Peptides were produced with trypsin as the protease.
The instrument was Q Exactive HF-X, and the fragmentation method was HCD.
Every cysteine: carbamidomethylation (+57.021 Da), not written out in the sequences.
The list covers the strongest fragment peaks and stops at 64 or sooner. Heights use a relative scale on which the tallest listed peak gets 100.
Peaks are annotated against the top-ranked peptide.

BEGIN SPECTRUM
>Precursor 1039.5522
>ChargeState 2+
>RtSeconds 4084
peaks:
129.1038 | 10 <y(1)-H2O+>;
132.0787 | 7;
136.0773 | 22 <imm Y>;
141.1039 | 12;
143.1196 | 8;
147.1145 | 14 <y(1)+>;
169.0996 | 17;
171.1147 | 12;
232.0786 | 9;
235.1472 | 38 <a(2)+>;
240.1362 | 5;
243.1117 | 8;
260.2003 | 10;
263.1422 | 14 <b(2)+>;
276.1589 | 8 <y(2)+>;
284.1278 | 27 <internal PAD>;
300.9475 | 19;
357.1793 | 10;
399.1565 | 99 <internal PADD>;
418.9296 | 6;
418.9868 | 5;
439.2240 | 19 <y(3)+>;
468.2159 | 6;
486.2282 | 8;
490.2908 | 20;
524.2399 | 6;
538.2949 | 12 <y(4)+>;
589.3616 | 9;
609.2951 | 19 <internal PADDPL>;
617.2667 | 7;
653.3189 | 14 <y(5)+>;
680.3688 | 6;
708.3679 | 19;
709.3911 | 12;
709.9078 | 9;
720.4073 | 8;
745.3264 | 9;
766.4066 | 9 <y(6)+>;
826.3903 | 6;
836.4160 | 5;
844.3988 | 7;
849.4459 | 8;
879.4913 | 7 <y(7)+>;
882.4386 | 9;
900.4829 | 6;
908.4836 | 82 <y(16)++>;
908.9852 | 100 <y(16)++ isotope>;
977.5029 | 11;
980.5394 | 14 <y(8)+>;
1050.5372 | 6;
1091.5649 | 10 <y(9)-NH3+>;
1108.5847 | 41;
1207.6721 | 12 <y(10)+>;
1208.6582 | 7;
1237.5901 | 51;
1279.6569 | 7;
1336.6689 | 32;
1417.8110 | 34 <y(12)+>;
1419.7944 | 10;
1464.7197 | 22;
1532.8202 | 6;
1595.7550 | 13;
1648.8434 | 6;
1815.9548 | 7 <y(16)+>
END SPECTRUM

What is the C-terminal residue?
Lysine, symbol K.

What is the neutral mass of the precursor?
Neutral mass: 2077.090 Da; formula: (m/z − 1.00728) × 2.

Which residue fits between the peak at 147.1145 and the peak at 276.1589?
Gap 129.0444: glutamate (E), residue mass 129.0426.

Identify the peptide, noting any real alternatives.
YVPADDPLVQTLLDVYEK, probability 99%

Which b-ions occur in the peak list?
b2.